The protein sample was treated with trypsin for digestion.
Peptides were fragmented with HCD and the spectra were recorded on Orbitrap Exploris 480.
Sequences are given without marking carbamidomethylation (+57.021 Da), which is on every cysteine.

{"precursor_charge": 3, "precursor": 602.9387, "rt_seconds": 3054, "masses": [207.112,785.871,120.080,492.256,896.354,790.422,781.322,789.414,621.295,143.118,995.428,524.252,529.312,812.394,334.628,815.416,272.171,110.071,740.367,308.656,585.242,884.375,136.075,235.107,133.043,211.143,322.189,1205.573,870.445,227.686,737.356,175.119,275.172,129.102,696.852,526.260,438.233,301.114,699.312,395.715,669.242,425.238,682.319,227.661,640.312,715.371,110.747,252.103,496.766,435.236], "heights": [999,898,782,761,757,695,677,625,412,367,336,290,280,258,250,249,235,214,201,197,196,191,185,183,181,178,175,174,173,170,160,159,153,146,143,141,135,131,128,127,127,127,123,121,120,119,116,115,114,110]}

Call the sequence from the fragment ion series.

Since the precursor at m/z 602.9387 has charge 3+, its neutral mass is 1805.794 Da.

We read the y series from the C-terminus, starting from water plus a proton (19.018):
y1 175.119: +156.101 = R
y2 272.171: +97.052 = P
y3 435.236: +163.065 = Y
y4 492.256: +57.020 = G
y5 621.295: +129.039 = E
y6 781.322: +160.027 = C(+57.02)
y7 896.354: +115.032 = D
y8 995.428: +99.074 = V
y10 1205.573: +210.145 = a gap that could be L/I + P
Last y -> MH+ (whole peptide): 601.23 = a gap, not read here

b series, read from the N-terminus, starting from a proton (1.007):
b 699.312: +698.305 = a gap, not read here
b 812.394: +113.082 = L/I

From b 699.312, y 1205.573 and the neutral mass: 97.08 = P

The steps fix [601.23 Da]PLVDCEGYPR, where a mass stands for residues that they leave open. Mass does not tell L from I, so L stands for either.

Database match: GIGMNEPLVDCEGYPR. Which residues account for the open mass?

Gap 601.23 -> GIGMNE (601.253)
Total: 1805.808 Da calculated, 1805.794 Da from the precursor.

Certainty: 0.99
Interpreted peaks:
- 133.043: imm(C(cam))
- 136.075: imm(Y)
- 143.118: a2
- 175.119: y1
- 272.171: y2
- 425.238: internal-PLVD
- 435.236: y3
- 492.256: y4
- 621.295: y5
- 699.312: b7
- 781.322: y6
- 812.394: b8
- 896.354: y7
- 995.428: y8
- 1205.573: y10